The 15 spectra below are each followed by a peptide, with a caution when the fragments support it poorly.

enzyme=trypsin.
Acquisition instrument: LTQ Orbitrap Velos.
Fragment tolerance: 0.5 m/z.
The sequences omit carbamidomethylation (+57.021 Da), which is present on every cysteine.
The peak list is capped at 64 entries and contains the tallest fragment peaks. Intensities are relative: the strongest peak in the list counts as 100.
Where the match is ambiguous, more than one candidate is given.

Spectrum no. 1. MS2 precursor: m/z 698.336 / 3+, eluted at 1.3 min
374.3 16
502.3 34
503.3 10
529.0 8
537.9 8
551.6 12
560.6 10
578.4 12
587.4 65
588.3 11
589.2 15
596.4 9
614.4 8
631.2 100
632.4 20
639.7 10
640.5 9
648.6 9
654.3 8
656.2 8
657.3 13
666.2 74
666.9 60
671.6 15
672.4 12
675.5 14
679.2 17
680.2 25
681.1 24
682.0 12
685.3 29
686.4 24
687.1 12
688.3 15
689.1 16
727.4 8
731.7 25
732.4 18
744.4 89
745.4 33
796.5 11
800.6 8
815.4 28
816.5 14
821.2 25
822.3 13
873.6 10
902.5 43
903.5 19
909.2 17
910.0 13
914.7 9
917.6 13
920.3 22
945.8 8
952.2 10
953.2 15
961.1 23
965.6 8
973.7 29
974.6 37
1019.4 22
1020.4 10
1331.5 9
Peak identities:
y6: 631.2
y7 +I: 744.4
y8 +A: 815.4
y9 +S: 902.5
y12²⁺ +ALS: 587.4
b4: 589.2
b7 +AEM: 920.3
b10²⁺ +ALS: 596.4
b12²⁺ +SA: 675.5
b13²⁺ +I: 731.7
y7-NH3: 727.4
b12-H2O: 1331.5
y6 13C: 632.4
y7 13C: 745.4
y8 13C: 816.5
y9 13C: 903.5
Best hit: [Acetyl]-M[Oxidation]RENAEMALSSAIGEQVAK (strong, 85%) or [Acetyl]-MRENAEM[Oxidation]ALSSAIGEQVAK (very weak, 10%)
PTMs: acetylation on the N-terminus and oxidation on M1
Share of listed intensity explained: 39%

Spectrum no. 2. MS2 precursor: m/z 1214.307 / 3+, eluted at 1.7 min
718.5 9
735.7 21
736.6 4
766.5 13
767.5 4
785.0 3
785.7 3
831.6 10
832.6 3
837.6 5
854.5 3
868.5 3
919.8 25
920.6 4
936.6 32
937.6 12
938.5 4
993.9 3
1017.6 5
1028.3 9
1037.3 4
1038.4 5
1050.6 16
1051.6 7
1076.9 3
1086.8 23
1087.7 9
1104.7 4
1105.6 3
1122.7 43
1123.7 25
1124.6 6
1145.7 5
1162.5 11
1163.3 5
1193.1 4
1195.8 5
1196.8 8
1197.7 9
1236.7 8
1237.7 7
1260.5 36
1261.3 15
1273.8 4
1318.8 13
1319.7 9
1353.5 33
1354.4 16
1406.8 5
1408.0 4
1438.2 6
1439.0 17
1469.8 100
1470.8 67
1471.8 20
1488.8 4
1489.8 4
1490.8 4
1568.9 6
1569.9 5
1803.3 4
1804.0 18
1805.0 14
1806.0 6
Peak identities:
y6: 718.5
y7 +I: 831.6
y9 +SV: 1017.6
y10 +Q: 1145.7
y11 +Q: 1273.8
y13 +PV: 1469.8
y13²⁺: 735.7
y14 +V: 1568.9
y14²⁺: 785.0
y17²⁺ +PTA: 919.8
y22²⁺: 1162.5
y24²⁺ +PV: 1260.5
y25²⁺ +W: 1353.5
b8: 766.5
b9 +A: 837.6
b10 +V: 936.6
b11 +W: 1122.7
b13 +PV: 1318.8
b15 +GL: 1488.8
b18 +DAE: 1804.0
b21²⁺ +PTA: 1037.3
b22²⁺ +V: 1086.8
b11-H2O: 1104.7
b21-H2O²⁺: 1028.3
b8 13C: 767.5
y7 13C: 832.6
b10 13C: 937.6
b11 13C: 1123.7
b13 13C: 1319.7
y13 13C: 1470.8
b15 13C: 1489.8
y14 13C: 1569.9
b18 13C: 1805.0
Best hit: QAGEPLGIAVWPVGLDAEPTAVPVQQSVITAEIER (strong, 90%)
PTMs: none
Share of listed intensity explained: 73%

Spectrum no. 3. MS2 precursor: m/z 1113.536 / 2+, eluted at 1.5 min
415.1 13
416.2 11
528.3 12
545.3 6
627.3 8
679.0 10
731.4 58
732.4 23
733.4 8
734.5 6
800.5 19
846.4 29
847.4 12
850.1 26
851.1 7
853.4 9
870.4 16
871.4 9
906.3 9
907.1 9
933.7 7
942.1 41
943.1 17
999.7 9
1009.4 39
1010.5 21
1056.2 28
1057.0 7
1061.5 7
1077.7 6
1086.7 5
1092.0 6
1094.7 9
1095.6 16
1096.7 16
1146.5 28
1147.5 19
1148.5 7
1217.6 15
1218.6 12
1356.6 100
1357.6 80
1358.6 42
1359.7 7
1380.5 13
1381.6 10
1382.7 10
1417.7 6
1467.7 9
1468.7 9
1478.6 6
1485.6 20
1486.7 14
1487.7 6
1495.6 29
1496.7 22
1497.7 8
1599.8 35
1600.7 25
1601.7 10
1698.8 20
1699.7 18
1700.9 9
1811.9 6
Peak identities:
y3 +QLR: 416.2
y4 +E: 545.3
y5 +W: 731.4
y6 +D: 846.4
y7 +Y: 1009.4
y8 +H: 1146.5
y10 +PL: 1356.6
y10²⁺: 679.0
y11 +E: 1485.6
y12 +N: 1599.8
y12²⁺: 800.5
y13 +V: 1698.8
y13²⁺: 850.1
y14 +I: 1811.9
y15²⁺ +A: 942.1
y16²⁺ +D: 999.7
y17²⁺ +L: 1056.2
b4: 415.1
b5 +I: 528.3
b6 +V: 627.3
b8 +NE: 870.4
b11 +PLH: 1217.6
b12 +Y: 1380.5
b13 +D: 1495.6
b8-NH3: 853.4
b13-NH3: 1478.6
y11-H2O or a13: 1467.7
y5 13C: 732.4
y6 13C: 847.4
b8 13C: 871.4
y7 13C: 1010.5
y8 13C: 1147.5
b11 13C: 1218.6
y10 13C: 1357.6
b12 13C: 1381.6
y11 13C: 1486.7
b13 13C: 1496.7
y12 13C: 1600.7
y13 13C: 1699.7
Best hit: DLDAIVNEPLHYDWEQLR (very strong, 99%)
PTMs: none
Share of listed intensity explained: 78%

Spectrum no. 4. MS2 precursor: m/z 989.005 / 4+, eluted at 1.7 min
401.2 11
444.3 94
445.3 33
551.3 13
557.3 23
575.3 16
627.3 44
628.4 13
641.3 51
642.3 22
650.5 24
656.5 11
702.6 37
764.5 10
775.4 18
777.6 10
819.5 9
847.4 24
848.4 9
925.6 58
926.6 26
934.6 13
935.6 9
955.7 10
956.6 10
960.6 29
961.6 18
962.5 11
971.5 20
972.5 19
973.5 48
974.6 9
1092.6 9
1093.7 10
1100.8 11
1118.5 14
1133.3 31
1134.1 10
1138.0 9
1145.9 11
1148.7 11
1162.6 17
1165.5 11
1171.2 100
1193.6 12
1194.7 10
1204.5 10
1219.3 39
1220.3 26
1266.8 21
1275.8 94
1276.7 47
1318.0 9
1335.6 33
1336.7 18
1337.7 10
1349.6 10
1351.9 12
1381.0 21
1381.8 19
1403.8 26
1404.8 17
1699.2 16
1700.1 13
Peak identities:
y4: 444.3
y5 +I: 557.3
y6 +V: 656.5
y7 +Y: 819.5
y8 +D: 934.6
y10 +TG: 1092.6
y11 +T: 1193.6
y13 +PI: 1403.8
y13²⁺: 702.6
b11: 1165.5
b23²⁺: 1162.6
b24²⁺ +I: 1219.3
b27²⁺ +LPI: 1381.0
b33²⁺: 1699.2
y9-H2O: 973.5
b25-H2O²⁺: 1266.8
b25²⁺ or y37³⁺: 1275.8
y4 13C: 445.3
y8 13C: 935.6
y9-H2O 13C: 974.6
y11 13C: 1194.7
y13 13C: 1404.8
Best hit: QVSGDESYLDAAPLAELHAPAGMILPITTGDYVIPVTK (strong, 90%)
PTMs: none
Share of listed intensity explained: 40%

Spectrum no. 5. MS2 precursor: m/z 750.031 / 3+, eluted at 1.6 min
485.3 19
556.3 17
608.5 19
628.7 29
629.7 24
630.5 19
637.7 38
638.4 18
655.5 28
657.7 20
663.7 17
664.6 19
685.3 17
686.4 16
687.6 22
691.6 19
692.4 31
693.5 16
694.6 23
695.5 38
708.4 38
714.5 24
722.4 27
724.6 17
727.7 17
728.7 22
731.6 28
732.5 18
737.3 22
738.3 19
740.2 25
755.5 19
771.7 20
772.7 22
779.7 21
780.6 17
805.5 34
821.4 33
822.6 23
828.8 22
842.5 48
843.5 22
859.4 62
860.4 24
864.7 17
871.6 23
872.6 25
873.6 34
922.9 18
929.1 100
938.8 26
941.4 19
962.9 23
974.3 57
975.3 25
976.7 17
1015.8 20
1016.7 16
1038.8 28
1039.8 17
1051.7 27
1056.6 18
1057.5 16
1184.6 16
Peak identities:
y7: 708.4
y8 +L: 821.4
y12²⁺: 637.7
y13²⁺ +D: 695.5
y17²⁺: 873.6
b8: 859.4
b9 +D: 974.3
b12²⁺ +PNE: 657.7
b13²⁺ +L: 714.5
b16²⁺ +LNS: 871.6
b4-H2O: 485.3
b5-H2O: 556.3
b8 13C: 860.4
b9 13C: 975.3
Best hit: EM[Oxidation]LIADGIDPNELLNSM[Oxidation]AAAK (strong, 90%)
PTMs: oxidation on M2 and oxidation on M17
Share of listed intensity explained: 28%

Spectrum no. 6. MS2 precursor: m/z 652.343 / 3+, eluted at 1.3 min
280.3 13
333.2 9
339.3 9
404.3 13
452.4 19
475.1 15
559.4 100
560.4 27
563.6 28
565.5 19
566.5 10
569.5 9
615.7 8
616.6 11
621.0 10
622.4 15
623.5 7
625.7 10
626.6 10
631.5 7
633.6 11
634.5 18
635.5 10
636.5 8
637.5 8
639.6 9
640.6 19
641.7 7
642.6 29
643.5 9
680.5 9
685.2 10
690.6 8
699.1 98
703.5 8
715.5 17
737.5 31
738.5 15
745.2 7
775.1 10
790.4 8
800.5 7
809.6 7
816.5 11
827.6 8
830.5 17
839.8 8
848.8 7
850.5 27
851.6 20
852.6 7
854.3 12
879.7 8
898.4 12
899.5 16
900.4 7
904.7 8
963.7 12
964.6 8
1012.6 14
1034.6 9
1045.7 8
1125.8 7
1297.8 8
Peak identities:
y5: 559.4
y5²⁺: 280.3
y7 +GV: 715.5
y8 +D: 830.5
b8: 800.5
b9 +V: 899.5
b10 +L: 1012.6
b11 +I: 1125.8
b11²⁺: 563.6
b12²⁺ +D: 621.0
b13 +G: 1297.8
b14²⁺ +V: 699.1
y11-H2O²⁺: 569.5
y5 13C: 560.4
b9 13C: 900.4
Best hit: GMGPENTLVLIDGVPVTSR (very strong, 99%)
PTMs: none
Share of listed intensity explained: 40%

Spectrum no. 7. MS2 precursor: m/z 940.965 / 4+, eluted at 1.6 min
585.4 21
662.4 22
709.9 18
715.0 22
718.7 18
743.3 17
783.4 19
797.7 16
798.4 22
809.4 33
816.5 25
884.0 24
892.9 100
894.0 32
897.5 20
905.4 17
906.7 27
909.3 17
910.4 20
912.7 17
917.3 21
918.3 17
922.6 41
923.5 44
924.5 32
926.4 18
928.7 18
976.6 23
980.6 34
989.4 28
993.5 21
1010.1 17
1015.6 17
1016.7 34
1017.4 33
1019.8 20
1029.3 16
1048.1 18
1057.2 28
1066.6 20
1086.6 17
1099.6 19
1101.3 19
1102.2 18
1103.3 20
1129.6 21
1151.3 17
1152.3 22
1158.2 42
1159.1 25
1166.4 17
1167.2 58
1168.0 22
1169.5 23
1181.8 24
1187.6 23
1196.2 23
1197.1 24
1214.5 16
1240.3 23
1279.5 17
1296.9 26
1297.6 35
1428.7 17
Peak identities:
y6: 662.4
y7 +M[Oxidation]: 809.4
y11: 1169.5
y20²⁺: 1057.2
y22²⁺ +GY: 1167.2
b8: 816.5
b10 +QA: 1015.6
b11 +A: 1086.6
b12 +T: 1187.6
b14 +QL: 1428.7
b20²⁺: 1017.4
b25²⁺: 1296.9
b8-H2O: 798.4
b9-H2O: 926.4
b13-H2O: 1297.6
y17²⁺ or y25³⁺: 892.9
Best hit: TVASCALLQAATQLGYQTVGYKPVASGSEM[Oxidation]TTDGLR (strong, 90%)
PTMs: oxidation on M30
Share of listed intensity explained: 31%

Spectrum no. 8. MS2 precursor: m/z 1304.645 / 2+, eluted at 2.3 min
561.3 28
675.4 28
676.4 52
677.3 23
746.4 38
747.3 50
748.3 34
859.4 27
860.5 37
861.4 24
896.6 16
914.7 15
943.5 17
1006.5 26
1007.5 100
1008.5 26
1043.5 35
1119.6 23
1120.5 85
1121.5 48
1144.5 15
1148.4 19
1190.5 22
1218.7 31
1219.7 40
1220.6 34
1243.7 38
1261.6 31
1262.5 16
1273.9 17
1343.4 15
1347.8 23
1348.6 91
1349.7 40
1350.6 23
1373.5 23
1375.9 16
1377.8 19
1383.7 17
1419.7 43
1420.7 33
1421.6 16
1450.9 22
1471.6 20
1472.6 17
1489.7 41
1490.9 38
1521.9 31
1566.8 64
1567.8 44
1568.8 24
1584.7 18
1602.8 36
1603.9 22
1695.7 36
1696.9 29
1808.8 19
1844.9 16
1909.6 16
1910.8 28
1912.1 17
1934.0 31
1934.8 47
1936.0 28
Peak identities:
y5: 561.3
y6 +N: 675.4
y7 +A: 746.4
y8 +I: 859.4
y9 +M[Oxidation]: 1006.5
y10 +L: 1119.6
y11 +V: 1218.7
y12 +E: 1347.8
b10: 1043.5
b11 +F: 1190.5
b12 +A: 1261.6
b14 +EV: 1489.7
b15 +L: 1602.8
b18 +M[Oxidation]IA: 1934.0
b9-H2O: 896.6
b14-H2O: 1471.6
b15-H2O: 1584.7
b17-H2O: 1844.9
b12 13C: 1262.5
b14-H2O 13C: 1472.6
b14 13C: 1490.9
b15 13C: 1603.9
Best hit: LDIATGETIEFAEVLM[Oxidation]IANGEEVK (strong, 90%)
PTMs: oxidation on M16
Share of listed intensity explained: 29%

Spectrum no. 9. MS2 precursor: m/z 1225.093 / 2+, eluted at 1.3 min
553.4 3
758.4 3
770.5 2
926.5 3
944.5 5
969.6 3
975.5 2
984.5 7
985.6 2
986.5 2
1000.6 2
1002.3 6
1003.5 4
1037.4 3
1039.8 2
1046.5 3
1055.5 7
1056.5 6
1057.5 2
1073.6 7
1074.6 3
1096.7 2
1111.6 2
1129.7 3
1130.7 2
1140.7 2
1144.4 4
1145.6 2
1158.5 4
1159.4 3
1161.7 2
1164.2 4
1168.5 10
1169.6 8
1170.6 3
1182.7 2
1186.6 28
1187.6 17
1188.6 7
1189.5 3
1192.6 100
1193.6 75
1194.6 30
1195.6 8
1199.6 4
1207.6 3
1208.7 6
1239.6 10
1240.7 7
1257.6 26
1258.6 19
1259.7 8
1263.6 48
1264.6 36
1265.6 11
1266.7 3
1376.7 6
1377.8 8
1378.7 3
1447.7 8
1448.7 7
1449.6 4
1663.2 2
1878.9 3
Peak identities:
y10: 1192.6
y11 +A: 1263.6
y12 +I: 1376.7
y13 +A: 1447.7
y17: 1878.9
y18²⁺ +A: 975.5
b11: 1073.6
b12 +I: 1186.6
b13 +A: 1257.6
b6-H2O: 553.4
b10-H2O: 984.5
b11-H2O: 1055.5
b12-H2O: 1168.5
b13-H2O: 1239.6
b10-H2O 13C: 985.6
b11-H2O 13C: 1056.5
b11 13C: 1074.6
b12-H2O 13C: 1169.6
b12 13C: 1187.6
y10 13C: 1193.6
b13-H2O 13C: 1240.7
b13 13C: 1258.6
y11 13C: 1264.6
y13 13C: 1448.7
Best hit: ELTGVAGCDVAIAPPEM[Oxidation]YIDLAK (strong, 90%)
PTMs: oxidation on M17
Share of listed intensity explained: 72%

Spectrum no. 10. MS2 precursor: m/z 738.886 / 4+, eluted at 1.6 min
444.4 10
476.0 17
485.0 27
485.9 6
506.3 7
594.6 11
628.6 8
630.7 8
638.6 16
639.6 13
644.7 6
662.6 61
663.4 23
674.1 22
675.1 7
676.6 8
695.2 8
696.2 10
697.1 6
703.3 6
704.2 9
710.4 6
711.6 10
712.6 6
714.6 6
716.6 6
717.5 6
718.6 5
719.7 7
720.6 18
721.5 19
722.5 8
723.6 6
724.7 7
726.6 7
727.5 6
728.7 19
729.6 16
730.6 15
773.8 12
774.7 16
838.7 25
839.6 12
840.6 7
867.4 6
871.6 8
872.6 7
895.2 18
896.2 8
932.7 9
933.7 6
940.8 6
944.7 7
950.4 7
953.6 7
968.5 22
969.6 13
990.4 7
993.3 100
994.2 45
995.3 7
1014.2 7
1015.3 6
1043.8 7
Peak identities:
y4: 444.4
y11²⁺: 638.6
y12²⁺ +A: 674.1
y14²⁺ +SL: 773.8
y15²⁺ +E: 838.7
y16²⁺ +L: 895.2
y17²⁺ +V: 944.7
y18²⁺ +P: 993.3
y18³⁺: 662.6
y19³⁺ +T: 696.2
b7: 867.4
b8 +T: 968.5
b8²⁺: 485.0
b12²⁺: 704.2
b8 13C: 969.6
Best hit: SQHCLQLTPVLESLAAQYHGQFILAK (strong, 90%)
PTMs: only the fixed ones
Share of listed intensity explained: 43%

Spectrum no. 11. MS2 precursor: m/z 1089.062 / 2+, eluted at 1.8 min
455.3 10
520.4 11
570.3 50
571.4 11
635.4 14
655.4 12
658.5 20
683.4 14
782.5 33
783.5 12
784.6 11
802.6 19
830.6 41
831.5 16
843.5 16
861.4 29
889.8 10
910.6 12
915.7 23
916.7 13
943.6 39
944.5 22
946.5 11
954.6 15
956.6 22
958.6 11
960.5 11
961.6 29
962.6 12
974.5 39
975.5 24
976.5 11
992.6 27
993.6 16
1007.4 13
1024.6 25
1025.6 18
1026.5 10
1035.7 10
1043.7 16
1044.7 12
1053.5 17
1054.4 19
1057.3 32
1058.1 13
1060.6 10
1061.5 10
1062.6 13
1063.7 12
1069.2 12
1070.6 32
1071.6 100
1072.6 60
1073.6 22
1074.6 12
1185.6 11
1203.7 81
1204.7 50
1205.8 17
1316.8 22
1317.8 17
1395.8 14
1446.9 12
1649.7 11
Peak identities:
y4: 520.4
y5 +D: 635.4
y6 +F: 782.5
y8 +PI: 992.6
y10 +NP: 1203.7
y11 +L: 1316.8
y16²⁺: 954.6
b8: 861.4
b9 +L: 974.5
b11 +NP: 1185.6
b13 +PI: 1395.8
b8-H2O: 843.5
b9-H2O: 956.6
b10-H2O: 1070.6
a9: 946.5
y6 13C: 783.5
b9 13C: 975.5
y8 13C: 993.6
y10 13C: 1204.7
y11 13C: 1317.8
Best hit: LGVEEGM[Oxidation]ELNPPIFDLFLK (very strong, 98%)
PTMs: oxidation on M7
Share of listed intensity explained: 36%

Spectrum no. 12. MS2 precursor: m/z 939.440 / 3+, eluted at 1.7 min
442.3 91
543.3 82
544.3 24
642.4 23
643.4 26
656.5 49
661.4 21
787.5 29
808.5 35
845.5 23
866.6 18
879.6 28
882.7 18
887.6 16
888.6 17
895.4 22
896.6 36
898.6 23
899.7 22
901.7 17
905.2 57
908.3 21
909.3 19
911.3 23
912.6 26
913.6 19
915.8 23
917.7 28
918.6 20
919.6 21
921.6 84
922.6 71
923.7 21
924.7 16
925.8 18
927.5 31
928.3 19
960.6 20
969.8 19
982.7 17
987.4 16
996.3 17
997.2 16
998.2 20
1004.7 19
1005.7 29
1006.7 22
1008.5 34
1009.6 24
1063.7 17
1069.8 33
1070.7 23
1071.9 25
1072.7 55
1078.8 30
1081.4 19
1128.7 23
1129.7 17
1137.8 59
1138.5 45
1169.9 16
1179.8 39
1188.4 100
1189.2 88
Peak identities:
y4: 442.3
y5 +T: 543.3
y6 +L: 656.5
y7 +M: 787.5
y8 +T: 888.6
y16²⁺: 905.2
y17²⁺ +E: 969.8
y19²⁺ +FA: 1078.8
b6: 661.4
b7 +F: 808.5
b8 +A: 879.6
b9 +E: 1008.5
b16²⁺: 921.6
b20²⁺: 1137.8
b21²⁺ +T: 1188.4
b6-H2O: 643.4
b16-H2O²⁺: 912.6
b20-H2O²⁺: 1128.7
y5 13C: 544.3
b9 13C: 1009.6
Best hit: AEIFSLFAENNM[Oxidation]ELTDSTMLTPGLR (weak, 45%) or AEIFSLFAENNM[Oxidation]ELTDSTMLTPGIR (weak, 45%)

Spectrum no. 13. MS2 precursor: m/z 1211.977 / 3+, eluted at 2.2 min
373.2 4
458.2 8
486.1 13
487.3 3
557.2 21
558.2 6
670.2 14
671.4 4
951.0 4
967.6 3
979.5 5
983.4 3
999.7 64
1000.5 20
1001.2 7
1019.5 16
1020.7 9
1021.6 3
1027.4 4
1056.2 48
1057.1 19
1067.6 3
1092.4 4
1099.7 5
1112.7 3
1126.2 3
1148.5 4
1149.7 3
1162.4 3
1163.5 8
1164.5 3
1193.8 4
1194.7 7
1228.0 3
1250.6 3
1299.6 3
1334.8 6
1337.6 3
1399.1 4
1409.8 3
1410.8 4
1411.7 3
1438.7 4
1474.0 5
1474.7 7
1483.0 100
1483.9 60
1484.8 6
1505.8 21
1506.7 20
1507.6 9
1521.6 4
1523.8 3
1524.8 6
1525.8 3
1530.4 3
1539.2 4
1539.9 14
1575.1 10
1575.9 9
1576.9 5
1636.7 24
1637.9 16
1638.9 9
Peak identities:
y9: 1019.5
y10 +E: 1148.5
y17²⁺: 951.0
y18²⁺ +P: 999.7
y19²⁺ +I: 1056.2
y20²⁺ +L: 1112.7
y24²⁺: 1334.8
y27²⁺ +PAQ: 1483.0
y28²⁺ +L: 1539.2
y29²⁺ +A: 1575.1
b3 +[Gln->pyro-Glu]-QFN: 373.2
b4 +I: 486.1
b5 +A: 557.2
b6 +L: 670.2
b10: 1067.6
b14: 1523.8
b15 +I: 1636.7
b14-H2O: 1505.8
a4: 458.2
b4 13C: 487.3
b5 13C: 558.2
b6 13C: 671.4
y9 13C: 1020.7
b15 13C: 1637.9
Best hit: [Gln->pyro-Glu]-QFNIALPAQTLETLIPHVQVTSTEPDLVSFLTK (very strong, 99%)
PTMs: cyclisation to pyroglutamate on the N-terminus
Share of listed intensity explained: 58%

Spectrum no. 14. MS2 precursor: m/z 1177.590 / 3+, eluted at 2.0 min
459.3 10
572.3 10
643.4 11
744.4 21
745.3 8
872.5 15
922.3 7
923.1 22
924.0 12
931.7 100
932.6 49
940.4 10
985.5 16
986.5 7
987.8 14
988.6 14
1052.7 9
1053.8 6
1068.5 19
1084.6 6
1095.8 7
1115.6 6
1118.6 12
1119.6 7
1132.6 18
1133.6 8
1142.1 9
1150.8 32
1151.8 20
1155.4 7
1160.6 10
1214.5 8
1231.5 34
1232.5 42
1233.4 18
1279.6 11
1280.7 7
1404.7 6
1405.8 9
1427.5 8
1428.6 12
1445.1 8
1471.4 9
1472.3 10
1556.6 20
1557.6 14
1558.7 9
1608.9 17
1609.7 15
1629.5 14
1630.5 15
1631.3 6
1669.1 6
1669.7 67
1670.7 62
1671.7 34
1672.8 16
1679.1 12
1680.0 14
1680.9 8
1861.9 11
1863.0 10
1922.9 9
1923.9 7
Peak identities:
y4: 459.3
y5 +L: 572.3
y6 +A: 643.4
y7 +T: 744.4
y8 +Q: 872.5
y9 +L: 985.5
y10 +F: 1132.6
y11 +F: 1279.6
y17: 1861.9
y17²⁺: 931.7
y18²⁺ +I: 987.8
y19²⁺ +E: 1052.7
y21²⁺ +PV: 1150.8
y22²⁺ +Y: 1232.5
b9: 940.4
b10 +Q: 1068.5
b11 +Y: 1231.5
b13 +PV: 1427.5
b14 +E: 1556.6
b15 +I: 1669.7
b18 +PGV: 1922.9
b26²⁺: 1445.1
b30²⁺: 1629.5
b31²⁺ +V: 1679.1
y10-NH3: 1115.6
b11-NH3: 1214.5
b27-H2O²⁺: 1471.4
y21-NH3²⁺ or y21-H2O²⁺: 1142.1
y14 or y28²⁺: 1608.9
y7 13C: 745.3
y9 13C: 986.5
y10 13C: 1133.6
y11 13C: 1280.7
b14 13C: 1557.6
b15 13C: 1670.7
y17 13C: 1863.0
b18 13C: 1923.9
Best hit: AGEGIFM[Oxidation]AFQYPVEIPGVSNQFFLQTALNAVR (strong, 90%)
PTMs: oxidation on M7
Share of listed intensity explained: 66%

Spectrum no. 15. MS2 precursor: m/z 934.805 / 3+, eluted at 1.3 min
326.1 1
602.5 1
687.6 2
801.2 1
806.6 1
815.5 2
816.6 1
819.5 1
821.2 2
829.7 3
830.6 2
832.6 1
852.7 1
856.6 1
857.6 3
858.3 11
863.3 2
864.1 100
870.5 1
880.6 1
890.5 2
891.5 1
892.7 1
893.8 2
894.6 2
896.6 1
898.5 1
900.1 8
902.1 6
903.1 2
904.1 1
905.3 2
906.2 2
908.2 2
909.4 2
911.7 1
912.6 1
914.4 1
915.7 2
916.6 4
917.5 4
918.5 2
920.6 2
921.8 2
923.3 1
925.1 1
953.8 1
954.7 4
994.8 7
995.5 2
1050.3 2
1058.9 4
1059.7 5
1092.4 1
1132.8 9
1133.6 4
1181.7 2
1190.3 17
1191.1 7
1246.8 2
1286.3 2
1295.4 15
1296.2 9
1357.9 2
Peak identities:
y16²⁺: 829.7
y17²⁺ +E: 893.8
y19²⁺ +NS: 994.8
y20²⁺ +E: 1058.9
y21²⁺ +F: 1132.8
y22²⁺ +D: 1190.3
y24²⁺ +PI: 1295.4
y24³⁺: 864.1
y25³⁺ +N: 902.1
Best hit: VNPIDFENSEGNLGLSNAVLHHLANK (strong, 90%)
PTMs: none
Share of listed intensity explained: 56%